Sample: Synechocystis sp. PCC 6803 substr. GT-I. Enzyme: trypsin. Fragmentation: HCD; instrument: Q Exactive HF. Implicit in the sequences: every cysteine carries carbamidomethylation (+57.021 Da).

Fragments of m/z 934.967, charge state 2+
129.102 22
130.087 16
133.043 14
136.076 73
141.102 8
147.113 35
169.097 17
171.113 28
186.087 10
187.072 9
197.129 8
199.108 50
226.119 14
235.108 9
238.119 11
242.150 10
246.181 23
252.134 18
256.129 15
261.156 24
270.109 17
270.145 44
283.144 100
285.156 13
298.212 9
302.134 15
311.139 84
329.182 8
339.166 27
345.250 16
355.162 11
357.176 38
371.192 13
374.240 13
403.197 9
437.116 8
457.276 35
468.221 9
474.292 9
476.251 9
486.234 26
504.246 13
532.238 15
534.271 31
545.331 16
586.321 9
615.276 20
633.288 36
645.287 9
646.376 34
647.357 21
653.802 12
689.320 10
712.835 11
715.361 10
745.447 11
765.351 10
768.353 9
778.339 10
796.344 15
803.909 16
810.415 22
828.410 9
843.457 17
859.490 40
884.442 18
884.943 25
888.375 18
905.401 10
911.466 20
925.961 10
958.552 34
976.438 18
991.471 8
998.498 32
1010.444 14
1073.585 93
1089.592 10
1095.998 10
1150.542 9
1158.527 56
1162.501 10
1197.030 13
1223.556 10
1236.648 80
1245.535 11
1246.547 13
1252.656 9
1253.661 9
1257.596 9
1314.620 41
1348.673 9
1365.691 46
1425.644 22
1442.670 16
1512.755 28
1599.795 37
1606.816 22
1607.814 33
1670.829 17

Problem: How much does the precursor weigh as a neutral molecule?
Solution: In daltons, 1867.919, from (m/z − 1.00728) × 2.

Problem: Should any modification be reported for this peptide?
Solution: Yes, it carries deamidation on N8.

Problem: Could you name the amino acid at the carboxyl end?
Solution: That is lysine (K).

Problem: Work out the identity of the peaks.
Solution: 147.11 = y1, 246.18 = y2, 345.25 = y3, 474.29 = y4, 545.33 = y5, 646.38 = y6, 745.45 = y7, 859.49 = y8, 958.55 = y9, 1073.59 = y10, 1236.65 = y11, 1365.69 = y12, 1512.76 = y13, 1599.80 = y14, 1670.83 = y15, 884.44 = y16²⁺, 199.11 = b2, 270.15 = b3, 357.18 = b4, 504.25 = b5, 633.29 = b6, 796.34 = b7, 1010.44 = b9, 1223.56 = b11, 129.10 = y1-H2O, 130.09 = y1-NH3, 1348.67 = y12-NH3, 252.13 = b3-H2O, 339.17 = b4-H2O, 486.23 = b5-H2O, 615.28 = b6-H2O, 778.34 = b7-H2O, 171.11 = a2, 242.15 = a3, 329.18 = a4, 476.25 = a5, 768.35 = a7, 925.96 = prec-H2O²⁺, 141.10 = int(PA-CO), 169.10 = int(PA), 235.11 = int(SF), 238.12 = int(PAS-H2O), 256.13 = int(PAS), 302.13 = int(TAE), 403.20 = int(PASF), 532.24 = int(PASFE), 136.08 = immonium Y, 884.94 = y16²⁺+i

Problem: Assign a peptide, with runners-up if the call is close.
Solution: TPASFEYN[Deamidated]VNVTAEVVK (very strong)

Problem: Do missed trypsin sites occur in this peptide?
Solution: There are none.

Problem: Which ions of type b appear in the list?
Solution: b2, b3, b4, b5, b6, b7, b9 and b11.